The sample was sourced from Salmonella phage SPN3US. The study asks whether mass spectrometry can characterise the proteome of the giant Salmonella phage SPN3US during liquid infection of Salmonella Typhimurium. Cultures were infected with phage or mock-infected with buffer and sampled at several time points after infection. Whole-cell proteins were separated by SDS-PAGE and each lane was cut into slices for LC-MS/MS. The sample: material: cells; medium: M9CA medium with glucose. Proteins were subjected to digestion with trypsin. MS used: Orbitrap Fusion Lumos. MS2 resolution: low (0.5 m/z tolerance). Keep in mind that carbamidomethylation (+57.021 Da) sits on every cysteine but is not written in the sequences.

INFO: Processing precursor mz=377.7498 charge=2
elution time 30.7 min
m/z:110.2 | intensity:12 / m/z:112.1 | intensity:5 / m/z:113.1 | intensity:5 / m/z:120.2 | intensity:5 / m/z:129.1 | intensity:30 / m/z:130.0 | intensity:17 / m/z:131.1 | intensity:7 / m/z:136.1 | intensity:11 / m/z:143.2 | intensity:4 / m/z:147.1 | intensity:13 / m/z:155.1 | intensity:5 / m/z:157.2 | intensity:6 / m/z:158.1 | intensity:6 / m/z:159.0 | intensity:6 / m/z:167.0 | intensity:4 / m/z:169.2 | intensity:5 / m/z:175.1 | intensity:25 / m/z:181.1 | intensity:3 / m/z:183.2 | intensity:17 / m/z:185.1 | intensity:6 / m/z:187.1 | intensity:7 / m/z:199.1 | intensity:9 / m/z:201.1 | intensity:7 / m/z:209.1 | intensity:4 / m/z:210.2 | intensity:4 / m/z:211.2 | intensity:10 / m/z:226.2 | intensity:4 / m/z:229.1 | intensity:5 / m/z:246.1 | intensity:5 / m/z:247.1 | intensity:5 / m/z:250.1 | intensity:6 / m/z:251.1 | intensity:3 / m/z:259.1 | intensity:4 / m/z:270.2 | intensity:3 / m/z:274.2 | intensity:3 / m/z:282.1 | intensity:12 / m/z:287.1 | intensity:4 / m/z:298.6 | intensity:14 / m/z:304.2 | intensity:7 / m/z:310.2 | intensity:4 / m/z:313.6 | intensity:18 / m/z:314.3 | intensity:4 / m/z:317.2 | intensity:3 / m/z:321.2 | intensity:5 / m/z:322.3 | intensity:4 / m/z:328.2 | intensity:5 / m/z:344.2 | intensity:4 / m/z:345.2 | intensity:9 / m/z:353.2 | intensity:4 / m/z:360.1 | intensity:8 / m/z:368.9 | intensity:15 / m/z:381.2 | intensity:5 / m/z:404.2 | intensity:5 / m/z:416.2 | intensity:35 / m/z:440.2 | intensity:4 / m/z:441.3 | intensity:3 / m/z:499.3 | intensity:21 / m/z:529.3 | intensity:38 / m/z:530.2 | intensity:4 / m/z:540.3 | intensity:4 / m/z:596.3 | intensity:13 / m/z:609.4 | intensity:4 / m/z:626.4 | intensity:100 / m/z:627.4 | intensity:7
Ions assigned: {"175.1": "y(1) +R", "246.1": "y(2) +A", "345.2": "y(3) +V", "416.2": "y(4) +A", "529.3": "y(5) +L", "626.4": "y(6) +P", "313.6": "y(6)++", "226.2": "b(2) +KP", "158.1": "y(1)-NH3", "229.1": "y(2)-NH3", "328.2": "y(3)-NH3", "609.4": "y(6)-NH3", "209.1": "b(2)-NH3", "321.2": "b(3)-H2O", "368.9": "precursor-H2O++", "530.2": "y(5) isotope", "627.4": "y(6) isotope"}
Matches:
1. KPLAVAR (almost certain, 99%)
Calculated monoisotopic mass: 753.4861 Da | Share of listed intensity explained: 46% | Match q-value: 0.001 | Stretches of unproven order: none